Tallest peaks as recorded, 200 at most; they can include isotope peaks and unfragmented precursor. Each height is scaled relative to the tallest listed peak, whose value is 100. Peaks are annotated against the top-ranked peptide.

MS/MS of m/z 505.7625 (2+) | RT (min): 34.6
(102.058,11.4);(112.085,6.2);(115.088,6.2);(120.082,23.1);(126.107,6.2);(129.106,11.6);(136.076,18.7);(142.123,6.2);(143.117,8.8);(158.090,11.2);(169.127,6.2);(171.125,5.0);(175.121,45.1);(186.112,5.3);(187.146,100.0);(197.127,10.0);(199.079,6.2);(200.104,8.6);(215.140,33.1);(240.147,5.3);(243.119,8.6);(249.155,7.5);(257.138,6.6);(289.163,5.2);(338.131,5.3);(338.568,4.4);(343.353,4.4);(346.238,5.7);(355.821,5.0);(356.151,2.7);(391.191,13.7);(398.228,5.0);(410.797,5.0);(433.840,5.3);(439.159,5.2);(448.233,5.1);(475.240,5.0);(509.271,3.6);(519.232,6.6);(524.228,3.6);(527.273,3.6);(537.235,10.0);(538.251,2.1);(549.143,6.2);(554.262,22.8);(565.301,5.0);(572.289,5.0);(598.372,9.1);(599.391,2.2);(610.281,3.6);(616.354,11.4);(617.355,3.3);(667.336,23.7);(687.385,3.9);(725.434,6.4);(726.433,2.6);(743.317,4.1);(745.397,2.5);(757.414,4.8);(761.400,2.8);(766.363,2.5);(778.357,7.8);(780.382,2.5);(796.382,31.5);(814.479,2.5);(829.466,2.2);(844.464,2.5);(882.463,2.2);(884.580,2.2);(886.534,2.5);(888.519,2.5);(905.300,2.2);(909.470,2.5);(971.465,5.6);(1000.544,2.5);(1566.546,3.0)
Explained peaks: 187.146 a2, 175.121 y1, 215.140 b2, 796.382 y6, 667.336 y5, 554.262 y4, 136.076 imm(Y), 391.191 y3, 158.090 y1-NH3, 537.235 y4-NH3, 197.127 b2-H2O, 909.470 y7
Proposed peptide: TLEIYSER, probability 99%
Calculated mass: 1009.5080 Da; Error: +2.4 ppm; Share of listed intensity explained: 49%; Bond coverage: 6 of 7; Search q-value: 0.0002; Protein match: Protein-export membrane protein SecF (secF, Q79VF7); Protein positions: 111-118; Protein's organism: Corynebacterium glutamicum; Measured neutral mass: 1009.510 Da; Order not fixed by the main ion series: S6-E7

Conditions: The sample was sourced from Corynebacterium glutamicum ATCC 13032. The study examines how the soil bacterium Corynebacterium glutamicum adjusts its proteome to iron limitation during growth in glucose minimal medium. Wild-type cells were grown with regular (36 µM) or low (1 µM) iron in biological triplicates, with technical replicates, and harvested in late exponential phase. They were analysed by shotgun nanoLC-MS/MS and SWATH-MS quantification. The sample: strain: ATCC 13032; genotype: wild type; material: cells; medium: glucose minimal medium; time: late exponential phase; treatment: regular iron; dose: 36 µM iron. Digestion: trypsin. The data come from TripleTOF 6600.